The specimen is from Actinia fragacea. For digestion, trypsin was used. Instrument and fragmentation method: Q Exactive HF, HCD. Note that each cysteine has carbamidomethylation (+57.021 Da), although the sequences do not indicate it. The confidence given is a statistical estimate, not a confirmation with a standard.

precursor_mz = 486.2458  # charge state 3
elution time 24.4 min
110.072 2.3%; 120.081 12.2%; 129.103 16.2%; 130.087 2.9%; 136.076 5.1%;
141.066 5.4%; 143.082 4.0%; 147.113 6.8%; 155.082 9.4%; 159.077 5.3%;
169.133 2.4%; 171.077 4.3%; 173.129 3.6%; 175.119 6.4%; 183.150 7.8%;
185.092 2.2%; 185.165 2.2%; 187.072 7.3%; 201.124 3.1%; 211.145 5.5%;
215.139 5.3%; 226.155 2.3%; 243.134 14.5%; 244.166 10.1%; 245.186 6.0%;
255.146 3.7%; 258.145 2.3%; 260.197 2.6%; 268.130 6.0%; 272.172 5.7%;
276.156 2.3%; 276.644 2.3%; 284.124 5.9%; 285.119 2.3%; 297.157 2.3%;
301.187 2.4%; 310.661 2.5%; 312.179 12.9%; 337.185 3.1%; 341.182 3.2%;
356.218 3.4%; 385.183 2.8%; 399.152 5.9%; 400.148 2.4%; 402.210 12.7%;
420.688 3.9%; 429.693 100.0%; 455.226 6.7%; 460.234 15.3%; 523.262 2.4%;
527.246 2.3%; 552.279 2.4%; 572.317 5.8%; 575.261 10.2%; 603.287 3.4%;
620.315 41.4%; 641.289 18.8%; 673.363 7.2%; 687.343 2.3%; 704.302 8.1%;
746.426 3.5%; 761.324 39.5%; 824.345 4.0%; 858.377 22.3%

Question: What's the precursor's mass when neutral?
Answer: It is 1455.716 Da, since (m/z − 1.00728) × 3 gives that value.

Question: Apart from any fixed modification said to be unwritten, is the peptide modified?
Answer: No modification to report.

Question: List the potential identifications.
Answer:
1. ADPDKNPVPSNFR: firm, 99%

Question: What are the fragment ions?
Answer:
  175.119 y1
  523.262 y4
  620.315 y5
  310.661 y5^2
  187.072 b2
  284.124 b3
  399.152 b4
  527.246 b5
  641.289 b6
  603.287 y5-17
  159.077 a2
  341.182 PDK internal
  455.226 PDKN internal
  552.279 PDKNP internal
  120.081 immonium F

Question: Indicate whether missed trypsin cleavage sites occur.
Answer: Cleavage did not occur after K5; the total is 1.

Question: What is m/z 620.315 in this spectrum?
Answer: That peak, m/z 620.315, is y5: the last 5 residues (PSNFR), charge 1+.